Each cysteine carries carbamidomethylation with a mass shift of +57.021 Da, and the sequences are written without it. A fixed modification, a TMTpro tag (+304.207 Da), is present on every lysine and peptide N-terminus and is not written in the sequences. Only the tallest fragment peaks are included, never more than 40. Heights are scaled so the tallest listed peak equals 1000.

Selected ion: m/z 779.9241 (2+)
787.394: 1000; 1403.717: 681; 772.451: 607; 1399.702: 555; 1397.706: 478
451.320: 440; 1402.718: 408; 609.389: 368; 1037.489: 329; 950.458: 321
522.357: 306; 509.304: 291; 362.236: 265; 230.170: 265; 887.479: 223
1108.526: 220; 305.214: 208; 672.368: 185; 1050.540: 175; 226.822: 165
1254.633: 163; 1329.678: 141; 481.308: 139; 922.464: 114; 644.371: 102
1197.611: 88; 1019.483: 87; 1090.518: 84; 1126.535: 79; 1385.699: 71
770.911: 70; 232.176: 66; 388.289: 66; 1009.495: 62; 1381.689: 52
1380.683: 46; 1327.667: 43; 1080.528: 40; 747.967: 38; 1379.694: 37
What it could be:
- GFYDYSAK | very strong
Precursor error: +0.8 ppm | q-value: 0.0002 | Source protein: 3-hydroxybutyryl-CoA dehydrogenase (Bd1850, Q6MM00) | Residues: 279-286 | Neutral mass: 1557.834 Da | Order taken from the database: none
Matched peaks: {"305.214": "cleaved tag", "362.236": "b1", "451.320": "y1", "481.308": "a2", "509.304": "b2", "522.357": "y2", "609.389": "y3", "644.371": "a3", "672.368": "b3", "770.911": "precursor-H2O^2", "772.451": "y4", "787.394": "b4", "887.479": "y5", "922.464": "a5", "950.458": "b5", "1009.495": "a6", "1019.483": "b6-H2O", "1037.489": "b6", "1050.540": "y6", "1080.528": "a7", "1090.518": "b7-H2O", "1108.526": "b7", "1197.611": "y7"}

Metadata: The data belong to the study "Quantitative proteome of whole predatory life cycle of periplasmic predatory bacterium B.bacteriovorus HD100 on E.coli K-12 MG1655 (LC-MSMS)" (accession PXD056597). Species sampled: Bdellovibrio bacteriovorus HD100. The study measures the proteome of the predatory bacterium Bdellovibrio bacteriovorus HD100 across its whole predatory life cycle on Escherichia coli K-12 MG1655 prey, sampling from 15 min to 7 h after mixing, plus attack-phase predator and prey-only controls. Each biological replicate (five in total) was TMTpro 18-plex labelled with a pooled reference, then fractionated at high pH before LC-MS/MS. Experimental condition: strain: HD100 and K-12 MG1655; material: cell pellet; genotype: wild type; medium: Ca/HEPES buffer. The enzyme used for digestion was trypsin. Measurements were performed with Orbitrap Fusion Lumos as the instrument.